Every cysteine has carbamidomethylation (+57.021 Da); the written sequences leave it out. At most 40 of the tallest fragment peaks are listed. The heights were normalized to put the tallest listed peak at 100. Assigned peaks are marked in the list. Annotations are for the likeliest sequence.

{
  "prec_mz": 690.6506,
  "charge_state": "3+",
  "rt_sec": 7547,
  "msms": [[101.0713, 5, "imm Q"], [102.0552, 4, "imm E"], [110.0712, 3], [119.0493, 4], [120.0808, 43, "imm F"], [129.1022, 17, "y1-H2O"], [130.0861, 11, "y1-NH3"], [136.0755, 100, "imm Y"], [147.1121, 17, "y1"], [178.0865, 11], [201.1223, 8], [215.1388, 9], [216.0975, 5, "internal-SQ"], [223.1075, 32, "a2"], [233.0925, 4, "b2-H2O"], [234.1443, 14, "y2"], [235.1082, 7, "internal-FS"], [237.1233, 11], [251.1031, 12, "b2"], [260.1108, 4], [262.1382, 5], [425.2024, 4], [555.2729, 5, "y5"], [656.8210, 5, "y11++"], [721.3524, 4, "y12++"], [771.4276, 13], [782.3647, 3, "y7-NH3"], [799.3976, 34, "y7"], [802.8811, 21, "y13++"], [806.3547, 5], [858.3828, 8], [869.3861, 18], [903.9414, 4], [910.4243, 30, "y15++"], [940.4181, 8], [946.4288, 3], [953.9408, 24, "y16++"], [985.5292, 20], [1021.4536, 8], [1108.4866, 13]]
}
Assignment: YSSQYEERLDPFSSFSK
Confidence: near certain, 99%
Modified residues: none | Elemental formula: C93H132N22O32 | Taxon: Homo sapiens | Observed mass: 2068.930 Da | Residues the ladder does not order: S3-Q4, E7-D10, P11-F12, S13-F15

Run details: Sample organism: Homo sapiens. Experimental condition: method: Q Exactive, LC-MS/MS. Protein digestion was performed with trypsin. Peptide fragmentation: HCD.